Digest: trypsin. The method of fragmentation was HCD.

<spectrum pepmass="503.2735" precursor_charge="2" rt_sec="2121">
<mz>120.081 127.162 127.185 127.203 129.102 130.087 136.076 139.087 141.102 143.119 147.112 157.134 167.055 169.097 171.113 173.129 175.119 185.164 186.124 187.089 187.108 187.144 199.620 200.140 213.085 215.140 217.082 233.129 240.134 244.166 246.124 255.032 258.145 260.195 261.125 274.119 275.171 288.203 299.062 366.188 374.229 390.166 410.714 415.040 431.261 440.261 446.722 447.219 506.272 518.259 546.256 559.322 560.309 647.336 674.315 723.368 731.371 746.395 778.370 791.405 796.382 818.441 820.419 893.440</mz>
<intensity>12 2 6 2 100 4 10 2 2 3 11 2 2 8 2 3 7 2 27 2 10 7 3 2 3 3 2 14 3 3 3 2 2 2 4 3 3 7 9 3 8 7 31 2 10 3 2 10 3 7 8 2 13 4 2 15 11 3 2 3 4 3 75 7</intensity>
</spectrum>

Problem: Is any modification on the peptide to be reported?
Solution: No modification to report.

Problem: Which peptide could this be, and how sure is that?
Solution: GKPYEGVQK - 0.99

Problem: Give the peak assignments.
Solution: 129.102 is y1-H2O | 820.419 is y7 | 410.714 is y7 2+ | 186.124 is b2 | 723.368 is y6 | 233.129 is int PY-CO | 147.112 is y1 | 731.371 is b7 | 136.076 is imm. Y | 431.261 is y4 | 546.256 is int PYEGV | 169.097 is b2-NH3 | 518.259 is int KPYE | 390.166 is int PYE | 130.087 is y1-NH3 | 261.125 is int PY | 275.171 is y2 | 366.188 is b7 2+ | 258.145 is y2-NH3 | 674.315 is int PYEGVQ

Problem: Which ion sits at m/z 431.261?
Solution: The peak at m/z 431.261 is assigned to y4, which represents the last 4 residues (GVQK), charge 1+.